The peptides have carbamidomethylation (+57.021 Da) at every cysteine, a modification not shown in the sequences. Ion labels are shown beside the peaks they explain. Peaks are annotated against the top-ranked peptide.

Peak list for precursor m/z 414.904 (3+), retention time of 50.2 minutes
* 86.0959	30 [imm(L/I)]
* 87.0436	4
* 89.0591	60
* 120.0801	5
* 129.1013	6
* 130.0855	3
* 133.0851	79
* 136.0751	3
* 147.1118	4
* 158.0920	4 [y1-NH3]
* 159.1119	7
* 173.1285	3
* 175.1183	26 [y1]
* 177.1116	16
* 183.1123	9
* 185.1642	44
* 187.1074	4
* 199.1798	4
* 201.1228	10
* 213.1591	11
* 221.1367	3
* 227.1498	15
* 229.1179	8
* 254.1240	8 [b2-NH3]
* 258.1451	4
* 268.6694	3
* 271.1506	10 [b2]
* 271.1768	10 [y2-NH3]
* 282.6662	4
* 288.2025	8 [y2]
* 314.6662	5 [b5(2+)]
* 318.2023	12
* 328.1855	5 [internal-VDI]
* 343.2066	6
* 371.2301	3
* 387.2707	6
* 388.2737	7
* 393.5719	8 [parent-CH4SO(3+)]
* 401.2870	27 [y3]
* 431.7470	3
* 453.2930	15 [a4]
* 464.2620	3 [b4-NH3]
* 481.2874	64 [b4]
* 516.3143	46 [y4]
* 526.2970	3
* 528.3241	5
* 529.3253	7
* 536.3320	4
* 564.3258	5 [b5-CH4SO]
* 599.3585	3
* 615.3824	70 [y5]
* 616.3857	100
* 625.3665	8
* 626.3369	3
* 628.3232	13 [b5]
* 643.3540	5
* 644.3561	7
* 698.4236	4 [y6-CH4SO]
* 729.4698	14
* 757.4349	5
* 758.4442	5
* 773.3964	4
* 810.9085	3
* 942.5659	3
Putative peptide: NRPLM[+15.9949]VDILR
How sure: high, 99%
Monoisotopic mass: 1241.6914 Da | Intensity explained: 41% | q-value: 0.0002 | Protein: Protein kinase domain-containing protein (KIW84_060781, A0A9D4W3U7) | Location: 298-307 | Protein's organism: Pisum sativum | Precursor neutral mass: 1241.690 Da | Order not fixed by the main ion series: N1-R2, P3-L4
Probably co-isolated: ISVALLDGKPAR [z=3] - b2 201.1228, y3 343.2066, b4 371.2301, y5 528.3241, y6 643.3540

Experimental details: organism=Lathyrus oleraceus. Recorded for this sample: material: chloroplast membrane fraction; extract: sucrose gradient membrane fraction, in-gel tryptic digest. Proteolysis was carried out with trypsin. What were the spectra measured on? Orbitrap Eclipse.